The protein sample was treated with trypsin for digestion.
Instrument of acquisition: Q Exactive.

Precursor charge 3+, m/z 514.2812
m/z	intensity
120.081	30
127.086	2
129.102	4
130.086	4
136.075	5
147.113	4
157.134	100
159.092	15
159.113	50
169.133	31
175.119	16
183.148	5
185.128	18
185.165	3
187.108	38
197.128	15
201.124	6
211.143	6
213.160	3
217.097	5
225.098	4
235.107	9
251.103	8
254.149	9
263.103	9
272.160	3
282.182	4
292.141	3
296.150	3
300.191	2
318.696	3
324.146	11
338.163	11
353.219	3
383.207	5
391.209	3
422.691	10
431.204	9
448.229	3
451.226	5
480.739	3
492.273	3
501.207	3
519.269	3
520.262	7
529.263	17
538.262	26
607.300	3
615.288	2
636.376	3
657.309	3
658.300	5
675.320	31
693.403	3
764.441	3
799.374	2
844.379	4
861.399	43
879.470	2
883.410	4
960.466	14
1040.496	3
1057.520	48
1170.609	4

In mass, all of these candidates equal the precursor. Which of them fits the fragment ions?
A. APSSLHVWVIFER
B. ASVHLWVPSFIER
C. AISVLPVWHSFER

The answer is C.

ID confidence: very strong
Interpreted peaks: 120.081 imm F | 157.134 a(2) | 159.092 imm W | 159.113 int. SV-CO | 169.133 int. PV-CO | 175.119 y(1) | 183.148 int. LP-CO | 185.128 b(2) | 185.165 int. VL-CO | 187.108 int. SV | 197.128 int. PV | 201.124 int. IS | 211.143 int. LP | 213.160 int. VL | 217.097 int. SF-H2O | 225.098 int. HS | 235.107 int. SF | 254.149 b(3)-H2O | 272.160 b(3) | 282.182 int. ISV-H2O | 296.150 int. WH-CO | 300.191 int. ISV | 324.146 int. WH | 338.163 y(5)++ | 353.219 b(4)-H2O | 383.207 int. PVW | 422.691 y(6)-NH3++ | 431.204 y(6)++ | 451.226 y(3) | 480.739 y(7)++ | 501.207 int. HSFE | 520.262 y(8)-H2O++ | 529.263 y(8)++ | 538.262 y(4) | 607.300 int. PVWHS | 657.309 y(5)-H2O | 658.300 y(5)-NH3 | 675.320 y(5) | 844.379 y(6)-NH3 | 861.399 y(6) | 960.466 y(7) | 1040.496 y(8)-NH3 | 1057.520 y(8) | 1170.609 y(9)